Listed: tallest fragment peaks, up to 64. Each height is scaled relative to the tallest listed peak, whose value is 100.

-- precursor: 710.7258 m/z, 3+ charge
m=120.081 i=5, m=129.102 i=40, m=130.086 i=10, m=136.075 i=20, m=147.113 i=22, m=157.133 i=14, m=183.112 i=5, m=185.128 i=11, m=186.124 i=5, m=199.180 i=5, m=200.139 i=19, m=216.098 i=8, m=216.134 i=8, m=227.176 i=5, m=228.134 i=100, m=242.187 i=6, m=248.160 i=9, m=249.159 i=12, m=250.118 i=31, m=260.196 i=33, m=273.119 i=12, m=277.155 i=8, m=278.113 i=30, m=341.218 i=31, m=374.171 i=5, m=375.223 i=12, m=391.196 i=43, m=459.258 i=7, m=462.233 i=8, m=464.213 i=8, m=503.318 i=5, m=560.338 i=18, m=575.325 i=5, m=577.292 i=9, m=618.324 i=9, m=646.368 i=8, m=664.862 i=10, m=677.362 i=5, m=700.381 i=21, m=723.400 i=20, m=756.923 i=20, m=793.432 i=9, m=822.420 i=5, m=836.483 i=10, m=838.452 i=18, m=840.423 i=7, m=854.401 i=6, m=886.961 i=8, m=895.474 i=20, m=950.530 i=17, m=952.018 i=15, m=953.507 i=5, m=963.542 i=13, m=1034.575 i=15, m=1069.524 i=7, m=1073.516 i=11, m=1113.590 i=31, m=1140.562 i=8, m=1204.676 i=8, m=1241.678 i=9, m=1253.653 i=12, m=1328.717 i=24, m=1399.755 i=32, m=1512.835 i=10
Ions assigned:
147.113,y1 +K
260.196,y2 +I
375.223,y3 +D
503.318,y4 +K
560.338,y5 +G
723.400,y6 +Y
836.483,y7 +L
950.530,y8 +N
1113.590,y9 +Y
1241.678,y10 +K
1328.717,y11 +S
664.862,y11^2+
1399.755,y12 +A
700.381,y12^2+
1512.835,y13 +I
756.923,y13^2+
838.452,y14^2+ +Y
895.474,y15^2+ +N
952.018,y16^2+ +L
228.134,b2 +[Carbamyl]-AI
341.218,b3 +L
618.324,b5 +NY
129.102,y1-H2O
130.086,y1-NH3
242.187,y2-H2O
886.961,y15-NH3^2+
200.139,a2
157.133,internal IA-CO
185.128,internal IA
186.124,internal GK
199.180,internal IL-CO
216.134,internal SK
227.176,internal IL
249.159,internal YI-CO
250.118,internal NY-CO
277.155,internal YI
278.113,internal NY
391.196,internal LNY
462.233,internal NYIA
464.213,internal YGKD
136.075,immonium Y
Call: [Carbamyl]-AILNYIASKYNLYGKDIK
Confidence: 0.99
Modifications: carbamylation on the N-terminus
Molecular formula: C99H156N24O28
Share of listed intensity explained: 81%
Backbone bonds with an ion: 16 of 17
Measured neutral mass: 2129.156 Da

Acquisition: The sample was sourced from Homo sapiens. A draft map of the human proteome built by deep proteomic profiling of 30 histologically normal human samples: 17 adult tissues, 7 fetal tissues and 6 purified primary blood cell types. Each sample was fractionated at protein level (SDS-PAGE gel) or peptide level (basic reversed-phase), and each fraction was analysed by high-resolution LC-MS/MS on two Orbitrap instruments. Recorded for this sample: clinical group: histologically normal; time: fetal; material: testis; extract: basic reversed-phase peptide fractionation; method: basic reversed-phase fractionation, LTQ Orbitrap Elite; fraction: 03. The digest was prepared with trypsin. Precursor fragmentation: HCD.